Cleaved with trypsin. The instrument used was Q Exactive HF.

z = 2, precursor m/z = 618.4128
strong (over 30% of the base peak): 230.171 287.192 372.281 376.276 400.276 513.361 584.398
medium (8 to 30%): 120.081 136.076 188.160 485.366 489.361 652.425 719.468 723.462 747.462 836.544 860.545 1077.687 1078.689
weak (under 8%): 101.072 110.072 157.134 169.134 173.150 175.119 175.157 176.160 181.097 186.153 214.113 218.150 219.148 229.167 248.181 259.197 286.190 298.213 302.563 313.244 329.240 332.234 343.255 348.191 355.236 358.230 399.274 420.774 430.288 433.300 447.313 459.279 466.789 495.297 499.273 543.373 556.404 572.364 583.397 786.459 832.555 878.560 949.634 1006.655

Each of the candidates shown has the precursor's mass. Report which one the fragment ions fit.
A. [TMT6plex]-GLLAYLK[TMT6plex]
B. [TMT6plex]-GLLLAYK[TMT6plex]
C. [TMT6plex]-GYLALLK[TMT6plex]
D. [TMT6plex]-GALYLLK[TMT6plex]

Answer: A
b and y ions with a match: 12 for A, 8 for B, 6 for C and 7 for D.

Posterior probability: 0.98
Peak identities: imm(Y) 136.076 | tag ion 230.171 | a1 259.197 | b1 287.192 | internal LLA 298.213 | internal LAY 348.191 | a2 372.281 | y1 376.276 | b2 400.276 | a3 485.366 | y2 489.361 | b3 513.361 | a4 556.404 | b4 584.398 | y3 652.425 | a5 719.468 | y4 723.462 | b5 747.462 | a6 832.555 | y5 836.544 | b6 860.545 | y6 949.634